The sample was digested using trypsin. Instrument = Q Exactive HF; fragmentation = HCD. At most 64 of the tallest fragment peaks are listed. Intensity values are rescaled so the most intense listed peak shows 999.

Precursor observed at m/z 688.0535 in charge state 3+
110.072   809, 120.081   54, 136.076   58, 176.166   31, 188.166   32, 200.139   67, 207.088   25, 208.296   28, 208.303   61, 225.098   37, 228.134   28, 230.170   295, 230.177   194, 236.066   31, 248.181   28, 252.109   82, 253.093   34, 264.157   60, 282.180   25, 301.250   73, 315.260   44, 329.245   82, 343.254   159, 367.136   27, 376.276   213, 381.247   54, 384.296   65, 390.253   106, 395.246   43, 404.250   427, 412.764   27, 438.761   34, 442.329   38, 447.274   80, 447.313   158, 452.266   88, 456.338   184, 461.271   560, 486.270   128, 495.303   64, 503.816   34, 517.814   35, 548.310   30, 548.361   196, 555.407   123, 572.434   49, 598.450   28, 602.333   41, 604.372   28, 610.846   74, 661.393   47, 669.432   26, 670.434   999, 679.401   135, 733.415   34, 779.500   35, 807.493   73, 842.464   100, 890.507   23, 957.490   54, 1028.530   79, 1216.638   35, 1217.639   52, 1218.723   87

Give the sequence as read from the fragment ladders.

The neutral mass calculated from the precursor m/z 688.0535 and charge 3+ is 2061.139 Da.

From a start of water plus a proton (19.018), the y ions read from the C-terminal end:
y1 376.276: +357.258 = K(+229.16)
y2 447.313: +71.037 = A
y3 548.361: +101.048 = T
y4 679.401: +131.040 = M
y5 842.464: +163.063 = Y
y6 957.490: +115.026 = D
y7 1028.530: +71.040 = A
From the final y ion to the whole peptide (MH+): 1033.62 = a gap that this step does not resolve

b ladder (N-terminus first), start = proton (1.007):
b1 343.254: +342.247 = L/I with the terminal +229.16
b2 456.338: +113.084 = L/I
b3 555.407: +99.069 = V
b4 670.434: +115.027 = D
b5 807.493: +137.059 = H

Joining the ladders at b 807.493 and y 1028.530: 227.13 = a mass that would fit A + R, or L/I + N, or Q + V

Result: (tmt)-LLVDH{227.13}ADYMTAK(tmt), incomplete where a mass is shown. L stands for leucine or isoleucine, which have the same mass.

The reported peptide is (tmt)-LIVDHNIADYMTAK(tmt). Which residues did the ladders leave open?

NI accounts for the 227.13 gap (calc. 227.127).
The whole peptide comes to 2061.133 Da, against 2061.139 measured.

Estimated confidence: very strong, 99%
Peak labels: 110.072 = imm H, 136.076 = imm Y, 200.139 = int(NI-CO), 225.098 = int(DH-CO), 228.134 = int(NI), 230.170 = whole tag, 252.109 = int(HN), 253.093 = int(DH), 315.260 = a1, 343.254 = b1, 367.136 = int(DHN), 376.276 = y1, 395.246 = b5-H2O^2, 404.250 = b5^2, 447.313 = y2, 452.266 = b6-H2O^2, 456.338 = b2, 461.271 = b6^2, 517.814 = b7^2, 548.361 = y3, 555.407 = b3, 602.333 = b9-NH3^2, 610.846 = b9^2, 661.393 = y4-H2O, 670.434 = b4, 679.401 = y4, 779.500 = a5, 807.493 = b5, 842.464 = y5, 957.490 = y6, 1028.530 = y7